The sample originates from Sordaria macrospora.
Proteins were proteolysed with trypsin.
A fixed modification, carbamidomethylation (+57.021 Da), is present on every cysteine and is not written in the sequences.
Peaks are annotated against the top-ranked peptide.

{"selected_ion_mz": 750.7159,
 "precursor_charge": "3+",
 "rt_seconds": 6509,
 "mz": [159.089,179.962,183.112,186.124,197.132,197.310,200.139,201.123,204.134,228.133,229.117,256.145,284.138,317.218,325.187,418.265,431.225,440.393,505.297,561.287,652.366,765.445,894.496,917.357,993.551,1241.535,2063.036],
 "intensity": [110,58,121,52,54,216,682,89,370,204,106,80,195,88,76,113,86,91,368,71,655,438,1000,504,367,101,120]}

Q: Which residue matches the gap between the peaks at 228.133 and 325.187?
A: The gap comes to 97.054. The residue that fits is proline (P), residue mass 97.053.

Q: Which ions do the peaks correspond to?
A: [(894.496, "y8"), (200.139, "a2"), (652.366, "y6"), (765.445, "y7"), (204.134, "y2"), (505.297, "y5"), (993.551, "y9"), (228.133, "b2"), (284.138, "int(PW)"), (418.265, "y4"), (159.089, "immonium W"), (229.117, "int(DL)"), (201.123, "y4-NH3(2+)"), (317.218, "y3"), (256.145, "int(PW-CO)"), (325.187, "b3"), (186.124, "y2-H2O")]

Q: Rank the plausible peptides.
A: NLPWSTSNEDLVELFSTIGK
Reliability: 0.99